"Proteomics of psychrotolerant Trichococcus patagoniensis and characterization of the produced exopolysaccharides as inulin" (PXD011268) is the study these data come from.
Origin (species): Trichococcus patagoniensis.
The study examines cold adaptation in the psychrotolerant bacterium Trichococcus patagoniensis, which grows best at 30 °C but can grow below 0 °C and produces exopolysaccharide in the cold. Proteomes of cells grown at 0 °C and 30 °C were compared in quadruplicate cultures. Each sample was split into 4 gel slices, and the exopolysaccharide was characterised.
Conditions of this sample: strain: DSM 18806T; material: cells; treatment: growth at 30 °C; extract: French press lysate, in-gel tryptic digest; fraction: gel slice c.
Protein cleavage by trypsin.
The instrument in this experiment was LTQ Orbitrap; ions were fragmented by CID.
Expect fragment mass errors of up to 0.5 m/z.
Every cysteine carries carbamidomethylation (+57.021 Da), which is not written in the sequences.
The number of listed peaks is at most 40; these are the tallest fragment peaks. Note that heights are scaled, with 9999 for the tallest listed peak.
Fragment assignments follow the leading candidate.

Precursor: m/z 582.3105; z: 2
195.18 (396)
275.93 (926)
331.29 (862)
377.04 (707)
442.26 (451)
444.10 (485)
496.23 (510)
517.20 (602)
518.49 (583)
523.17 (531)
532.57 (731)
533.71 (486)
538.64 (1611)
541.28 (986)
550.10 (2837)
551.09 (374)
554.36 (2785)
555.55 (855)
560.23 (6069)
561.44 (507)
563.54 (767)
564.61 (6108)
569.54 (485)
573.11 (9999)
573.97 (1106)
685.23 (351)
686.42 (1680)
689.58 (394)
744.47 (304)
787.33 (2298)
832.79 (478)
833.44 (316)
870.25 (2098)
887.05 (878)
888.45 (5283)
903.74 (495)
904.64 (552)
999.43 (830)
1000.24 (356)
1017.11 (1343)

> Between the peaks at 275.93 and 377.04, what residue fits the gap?
The observed gap, 101.11, agrees with the residue mass of threonine (T), 101.05.

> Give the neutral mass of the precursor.
The neutral mass is 1162.606 Da, from (m/z − 1.00728) × 2.

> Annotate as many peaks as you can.
y(3) at 331.29 | y(4) at 444.10 | y(6) at 686.42 | y(7) at 787.33 | y(8) at 888.45 | b(2) at 275.93 | b(3) at 377.04 | b(7) at 833.44 | y(5)-H2O at 554.36 | b(9)-H2O or y(9)-NH3 at 999.43 | parent-H2O++ at 573.11 | y(5)-H2O isotope at 555.55

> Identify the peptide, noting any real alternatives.
- M(ox)QTTNQIALK (prob. 0.99)

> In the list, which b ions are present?
b2, b3 and b7.

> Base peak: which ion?
The signal at m/z 573.11 is annotated parent-H2O++: the whole peptide after loss of water.